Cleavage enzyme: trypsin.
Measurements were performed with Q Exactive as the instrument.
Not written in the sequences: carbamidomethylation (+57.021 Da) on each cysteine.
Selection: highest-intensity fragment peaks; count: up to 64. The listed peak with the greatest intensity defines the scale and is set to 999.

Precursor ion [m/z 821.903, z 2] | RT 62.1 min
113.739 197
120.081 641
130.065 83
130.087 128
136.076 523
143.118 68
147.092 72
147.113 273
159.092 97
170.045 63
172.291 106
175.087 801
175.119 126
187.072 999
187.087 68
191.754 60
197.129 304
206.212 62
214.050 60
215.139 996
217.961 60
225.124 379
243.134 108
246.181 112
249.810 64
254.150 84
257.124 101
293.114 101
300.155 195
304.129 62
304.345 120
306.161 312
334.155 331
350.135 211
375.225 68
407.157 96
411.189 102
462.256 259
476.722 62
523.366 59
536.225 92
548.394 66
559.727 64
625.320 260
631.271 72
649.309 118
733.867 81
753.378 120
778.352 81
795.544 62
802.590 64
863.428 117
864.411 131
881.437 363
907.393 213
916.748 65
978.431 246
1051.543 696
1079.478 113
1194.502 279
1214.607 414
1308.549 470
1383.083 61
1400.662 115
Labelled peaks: {"y1": 147.113, "y2": 246.181, "y3": 375.225, "y4": 462.256, "y5": 625.320, "y6": 753.378, "y7": 881.437, "y9": 1051.543, "y10": 1214.607, "y12": 1400.662, "b2": 243.134, "b3": 300.155, "y1-NH3": 130.087, "y7-H2O": 863.428, "y7-NH3": 864.411, "b2-H2O": 225.124, "b4-H2O": 411.189, "b6-H2O": 631.271, "a2": 215.139, "internal GE": 187.072, "internal QQ": 257.124, "internal EY": 293.114, "internal GEY": 350.135, "internal GEYG": 407.157, "imm Y": 136.076}
Assignment: ELGEYGIQQYSEVK, probability 99%
Molecular formula: C73H111N17O26
Intensity explained: 53%
Bond coverage: 11 of 13
Measured neutral mass: 1641.791 Da